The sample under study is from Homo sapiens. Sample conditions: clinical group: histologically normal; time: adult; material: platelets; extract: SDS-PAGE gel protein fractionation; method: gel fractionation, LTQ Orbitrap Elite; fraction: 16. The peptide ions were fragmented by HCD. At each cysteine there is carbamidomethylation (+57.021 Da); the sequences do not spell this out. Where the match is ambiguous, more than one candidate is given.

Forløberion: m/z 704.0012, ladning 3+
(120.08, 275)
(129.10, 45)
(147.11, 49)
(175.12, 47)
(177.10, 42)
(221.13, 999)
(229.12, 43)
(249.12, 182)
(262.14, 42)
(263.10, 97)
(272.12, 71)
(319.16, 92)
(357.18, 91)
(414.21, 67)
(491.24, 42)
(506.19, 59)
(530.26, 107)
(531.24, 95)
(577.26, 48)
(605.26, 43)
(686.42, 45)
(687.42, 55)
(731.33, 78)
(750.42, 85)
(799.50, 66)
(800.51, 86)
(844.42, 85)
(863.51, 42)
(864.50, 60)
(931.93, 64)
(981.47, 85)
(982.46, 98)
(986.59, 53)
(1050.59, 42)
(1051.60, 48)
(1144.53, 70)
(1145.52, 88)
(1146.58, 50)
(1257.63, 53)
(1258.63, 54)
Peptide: TFADFDGVLYHISNPNGDK - 99%
Mods: none
Calculated monoisotopic mass: 2108.9803 Da
Mass error: +0.7 ppm
Share of listed intensity explained: 65%
Backbone bonds with an ion: 10 of 18
Protein match: Actin-related protein 2/3 complex subunit 2 (ARPC2, O15144)
Residues: 34-52
Protein's organism: Homo sapiens
Order not fixed by the main ion series: T1-F2, A3-V8, S13-N14, P15-N16
Annotation: imm(F) (120.08) | y1-H2O (129.10) | y1 (147.11) | a2 (221.13) | b2 (249.12) | y2 (262.14) | internal DF (263.10) | internal DGV (272.12) | y3 (319.16) | internal LYH (414.21) | y9²⁺ (491.24) | y5 (530.26) | y7 (731.33) | y8 (844.42) | y9 (981.47) | y10 (1144.53) | y11 (1257.63) | y11 13C (1258.63)